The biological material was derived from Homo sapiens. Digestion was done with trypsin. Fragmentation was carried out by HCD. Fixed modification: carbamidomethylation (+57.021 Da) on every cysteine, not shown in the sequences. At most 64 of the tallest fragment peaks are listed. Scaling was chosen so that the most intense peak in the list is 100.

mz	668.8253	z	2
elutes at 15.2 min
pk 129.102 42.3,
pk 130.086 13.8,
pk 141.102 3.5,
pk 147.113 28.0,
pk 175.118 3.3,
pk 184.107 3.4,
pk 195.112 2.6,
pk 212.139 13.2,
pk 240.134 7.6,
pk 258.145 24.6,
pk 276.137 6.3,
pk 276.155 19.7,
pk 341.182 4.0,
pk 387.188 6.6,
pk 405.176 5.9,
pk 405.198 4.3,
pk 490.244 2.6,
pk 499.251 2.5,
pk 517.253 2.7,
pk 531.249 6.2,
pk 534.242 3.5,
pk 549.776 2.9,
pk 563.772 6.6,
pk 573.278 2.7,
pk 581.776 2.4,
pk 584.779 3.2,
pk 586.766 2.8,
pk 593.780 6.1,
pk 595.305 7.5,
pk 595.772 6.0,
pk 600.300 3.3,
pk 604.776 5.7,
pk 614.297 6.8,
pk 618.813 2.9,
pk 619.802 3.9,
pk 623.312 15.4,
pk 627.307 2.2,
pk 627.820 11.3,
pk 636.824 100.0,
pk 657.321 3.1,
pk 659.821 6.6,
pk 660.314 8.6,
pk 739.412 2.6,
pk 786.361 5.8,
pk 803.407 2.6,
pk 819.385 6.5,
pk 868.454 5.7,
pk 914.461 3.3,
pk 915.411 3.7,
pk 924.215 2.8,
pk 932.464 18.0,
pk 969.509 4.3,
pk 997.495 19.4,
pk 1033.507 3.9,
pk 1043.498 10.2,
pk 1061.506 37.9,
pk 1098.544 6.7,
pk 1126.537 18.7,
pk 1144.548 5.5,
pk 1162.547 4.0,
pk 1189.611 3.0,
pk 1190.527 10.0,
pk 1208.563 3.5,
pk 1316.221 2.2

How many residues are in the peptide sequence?
The peptide is 10 residues long.

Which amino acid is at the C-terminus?
Lysine [K].

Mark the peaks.
precursor-64^2 at 636.82, y1-18 at 129.10, b8 at 1061.51, y1 at 147.11, y2-18 at 258.15, y2 at 276.16, b8-64 at 997.50, b9-64 at 1126.54, b7 at 932.46, y1-17 at 130.09, b2-64 at 212.14, b9 at 1190.53, precursor-17^2 at 660.31, y9^2 at 595.31, y3-18 at 387.19, precursor-18^2 at 659.82, y6 at 819.39, b2 at 276.14, b8^2 at 531.25, b9^2 at 595.77, b3 at 405.18, b7-64 at 868.45, y3 at 405.20, a9 at 1162.55, b3-64 at 341.18, b7-17 at 915.41, y4 at 534.24, y7-18 at 914.46, y9 at 1189.61, b9-18^2 at 586.77, b6-64 at 739.41, b6 at 803.41

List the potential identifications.
M(+15.99)KELREEEEK
Est. probability: 0.99
Not ruled out: none close

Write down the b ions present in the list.
b2, b3, b6, b7, b8 and b9.

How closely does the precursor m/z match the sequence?
With a calculated m/z of 668.8243, the error comes to +1.5 ppm.

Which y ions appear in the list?
y1, y2, y3, y4, y6 and y9.

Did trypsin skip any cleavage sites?
2, C-terminal to K2 and R5.